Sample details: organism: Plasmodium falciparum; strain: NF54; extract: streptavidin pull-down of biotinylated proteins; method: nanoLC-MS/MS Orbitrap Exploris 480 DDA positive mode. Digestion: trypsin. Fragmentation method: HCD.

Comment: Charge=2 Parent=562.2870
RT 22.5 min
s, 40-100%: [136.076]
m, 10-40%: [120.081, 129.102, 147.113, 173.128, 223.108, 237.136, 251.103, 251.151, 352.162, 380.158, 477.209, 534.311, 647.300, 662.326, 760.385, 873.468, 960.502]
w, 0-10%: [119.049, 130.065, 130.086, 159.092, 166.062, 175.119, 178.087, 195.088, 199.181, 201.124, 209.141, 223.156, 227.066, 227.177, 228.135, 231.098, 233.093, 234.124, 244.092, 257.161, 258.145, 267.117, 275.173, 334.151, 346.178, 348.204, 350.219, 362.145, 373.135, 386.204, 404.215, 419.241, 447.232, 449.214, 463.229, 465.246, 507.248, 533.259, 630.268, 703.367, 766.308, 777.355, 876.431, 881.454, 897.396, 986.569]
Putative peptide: YSLLNEEQK, probability 99%
Modifications: none
Formula: C49H78N12O18
Calculated monoisotopic mass: 1122.5557 Da
Stretches of unproven order: none
Annotation:
  136.076 Y immonium
  647.300 y5
  223.108 a2
  760.385 y6
  873.468 y7
  129.102 y1-18
  960.502 y8
  251.103 b2
  147.113 y1
  173.128 int(SL-28)
  199.181 int(LL-28)
  346.178 b3-18
  233.093 b2-18
  130.086 y1-17
  258.145 y2-17
  201.124 int(SL)
  275.173 y2
  257.161 y2-18
  244.092 int(NE)
  386.204 y3-18
  533.259 y4
  373.135 int(NEE)
  630.268 y5-17
  228.135 int(LN)
  404.215 y3
  227.177 int(LL)